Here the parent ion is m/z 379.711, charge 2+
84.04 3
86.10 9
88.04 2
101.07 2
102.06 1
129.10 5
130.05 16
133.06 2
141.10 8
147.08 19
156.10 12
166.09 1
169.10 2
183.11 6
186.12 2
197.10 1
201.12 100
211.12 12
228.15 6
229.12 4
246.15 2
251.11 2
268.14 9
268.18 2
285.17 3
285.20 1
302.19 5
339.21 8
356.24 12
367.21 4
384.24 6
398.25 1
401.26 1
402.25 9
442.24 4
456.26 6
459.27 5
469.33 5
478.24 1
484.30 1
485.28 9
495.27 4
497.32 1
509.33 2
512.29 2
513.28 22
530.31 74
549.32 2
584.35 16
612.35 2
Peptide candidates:
* DIARGVQ, 99%
Modifications: none | Formula: C31H55N11O11 | Matched intensity: 72% | Bonds covered: 5 of 6 | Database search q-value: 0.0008 | Source protein: ATP synthase subunit beta, mitochondrial (atp-2, P46561) | Location: 428-434 | Neutral mass: 757.407 Da | Termini: one end was not made by the enzyme
Peak labels: Q-NH3 immonium 84.04; L/I immonium 86.10; a1 88.04; Q immonium 101.07; y1-NH3 130.05; y1 147.08; a2 201.12; AR internal 228.15; b2 229.12; y2 246.15; ARG internal 285.17; ARGV internal 384.24; IARG internal 398.25; y4-NH3 442.24; b4 456.26; y4 459.27; a5 485.28; b5-H2O 495.27; b5 513.28; y5 530.31; a6 584.35; b6 612.35

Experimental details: The sample was obtained from Caenorhabditis elegans. Sample details: strain: syp-4::ha(ie29); gfp::cosa-1(meIs8); genotype: HA-tagged SYP-4, GFP-tagged COSA-1; material: meiotic nuclei from germline; time: young adult (48 hours after L1); medium: peptone-enriched nematode growth medium with E. coli OP50; treatment: bait: anti-HA antibody (SYP-4::HA); extract: anti-HA immunoprecipitation, in-gel digestion. The digest was prepared with chymotrypsin.